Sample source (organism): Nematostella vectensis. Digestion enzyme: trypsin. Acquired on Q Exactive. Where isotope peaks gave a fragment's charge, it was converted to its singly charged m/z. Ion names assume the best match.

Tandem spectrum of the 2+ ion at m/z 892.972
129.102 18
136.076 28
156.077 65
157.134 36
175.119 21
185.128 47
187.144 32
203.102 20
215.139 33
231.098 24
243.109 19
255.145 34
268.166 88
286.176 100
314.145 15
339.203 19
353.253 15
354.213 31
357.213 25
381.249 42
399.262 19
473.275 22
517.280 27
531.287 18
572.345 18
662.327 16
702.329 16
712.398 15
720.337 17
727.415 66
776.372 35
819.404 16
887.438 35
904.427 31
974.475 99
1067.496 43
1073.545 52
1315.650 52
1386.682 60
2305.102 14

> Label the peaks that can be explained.
y(1): 156.077
y(2): 255.145
y(3): 354.213
y(4): 517.280
y(6): 727.415
y(7): 887.438
y(8): 974.475
y(9): 1073.545
y(11): 1315.650
y(12): 1386.682
b(2): 185.128
b(3): 286.176
b(4): 399.262
b(7): 712.398
b(3)-H2O: 268.166
b(4)-H2O: 381.249
a(2): 157.134
internal IT-CO: 187.144
internal IT: 215.139
internal NQ: 243.109
internal ANQ: 314.145
internal PLYV: 473.275
internal PLYVV: 572.345
immonium Y: 136.076

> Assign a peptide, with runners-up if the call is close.
AITIANQVSC(+57.02)PLYVVH (prob. 0.99)